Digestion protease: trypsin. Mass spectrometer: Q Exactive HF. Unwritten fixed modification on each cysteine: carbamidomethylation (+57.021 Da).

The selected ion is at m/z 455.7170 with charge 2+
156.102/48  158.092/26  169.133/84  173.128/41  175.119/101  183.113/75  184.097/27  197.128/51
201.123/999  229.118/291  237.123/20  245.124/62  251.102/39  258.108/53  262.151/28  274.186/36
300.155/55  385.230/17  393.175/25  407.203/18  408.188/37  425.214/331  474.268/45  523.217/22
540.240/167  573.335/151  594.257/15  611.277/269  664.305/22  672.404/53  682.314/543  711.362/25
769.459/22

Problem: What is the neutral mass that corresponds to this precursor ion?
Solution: Taking the proton mass 1.00728 off the m/z and then multiplying by 2 gives 909.419 Da.

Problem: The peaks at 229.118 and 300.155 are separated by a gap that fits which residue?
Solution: The gap amounts to 71.037; the matching residue is alanine (A) at residue mass 71.037.

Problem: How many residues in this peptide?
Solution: Residue count: 8.

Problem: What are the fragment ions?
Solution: {"y1-NH3": 158.092, "y1": 175.119, "a2": 201.123, "b2": 229.118, "y2-NH3": 245.124, "internal YS": 251.102, "internal AAD": 258.108, "y2": 262.151, "b3": 300.155, "y3-H2O": 407.203, "y3-NH3": 408.188, "y3": 425.214, "y4-NH3": 523.217, "y4": 540.240, "y5-NH3": 594.257, "y5": 611.277, "y6-H2O": 664.305, "y6": 682.314}

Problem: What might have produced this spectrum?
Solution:
- DLAADYSR	0.99

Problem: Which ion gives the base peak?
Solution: Assignment for m/z 201.123: a2, i.e. the first 2 residues (DL), charge 1+, minus CO.